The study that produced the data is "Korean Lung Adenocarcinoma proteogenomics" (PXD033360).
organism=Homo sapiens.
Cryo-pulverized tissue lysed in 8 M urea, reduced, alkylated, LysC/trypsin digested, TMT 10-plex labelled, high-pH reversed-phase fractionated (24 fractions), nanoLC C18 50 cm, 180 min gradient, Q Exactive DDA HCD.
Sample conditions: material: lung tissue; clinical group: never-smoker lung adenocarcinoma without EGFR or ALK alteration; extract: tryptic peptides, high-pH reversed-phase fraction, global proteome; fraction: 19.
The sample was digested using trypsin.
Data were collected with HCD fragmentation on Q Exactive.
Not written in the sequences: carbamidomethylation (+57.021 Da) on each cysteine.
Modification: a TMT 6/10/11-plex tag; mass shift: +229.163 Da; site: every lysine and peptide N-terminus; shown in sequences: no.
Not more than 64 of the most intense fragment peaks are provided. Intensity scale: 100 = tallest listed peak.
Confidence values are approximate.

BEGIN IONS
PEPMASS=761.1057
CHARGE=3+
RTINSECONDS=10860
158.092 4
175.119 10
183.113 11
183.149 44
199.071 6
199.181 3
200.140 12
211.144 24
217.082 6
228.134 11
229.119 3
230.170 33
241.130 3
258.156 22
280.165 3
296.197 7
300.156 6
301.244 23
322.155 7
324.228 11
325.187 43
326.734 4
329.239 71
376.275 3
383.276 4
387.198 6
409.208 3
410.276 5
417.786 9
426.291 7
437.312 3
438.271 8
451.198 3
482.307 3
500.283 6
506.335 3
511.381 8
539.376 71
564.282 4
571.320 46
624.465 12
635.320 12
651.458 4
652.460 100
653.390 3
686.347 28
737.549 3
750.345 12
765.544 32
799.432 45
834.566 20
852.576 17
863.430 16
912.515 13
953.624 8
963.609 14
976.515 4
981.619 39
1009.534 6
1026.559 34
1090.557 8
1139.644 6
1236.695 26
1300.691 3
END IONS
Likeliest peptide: VPLLLSEPINIIDALEM[Oxidation]R [confident, 99%]
PTMs: oxidation on M17
Share of listed intensity explained: 93%
Bonds covered: 16 of 17
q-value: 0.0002
Organism: Homo sapiens
Assigned peaks: y1-NH3 158.092; y1 175.119; internal-PL-CO 183.149; internal-SE-H2O 199.071; internal-IN-CO 200.140; internal-PL 211.144; internal-SE 217.082; internal-IN 228.134; internal-ID 229.119; tag ion 230.170; y2-CH4SO 258.156; internal-IDA 300.156; a1 301.244; y2 322.155; internal-PLL 324.228; internal-PIN 325.187; b1 329.239; y3-CH4SO 387.198; b2 426.291; internal-PLLL 437.312; internal-PINI 438.271; y3 451.198; y4-CH4SO 500.283; a3 511.381; b3 539.376; y4 564.282; y5-CH4SO 571.320; a4 624.465; y5 635.320; b4 652.460; internal-PLLLSE 653.390; y6-CH4SO 686.347; a5 737.549; y6 750.345; b5 765.544; y7-CH4SO 799.432; b6-H2O 834.566; b6 852.576; y7 863.430; y8-CH4SO 912.515; a7 953.624; b7-H2O 963.609; y8 976.515; b7 981.619; y9-CH4SO 1026.559; y9 1090.557; y10-CH4SO 1139.644; y11-CH4SO 1236.695; y11 1300.691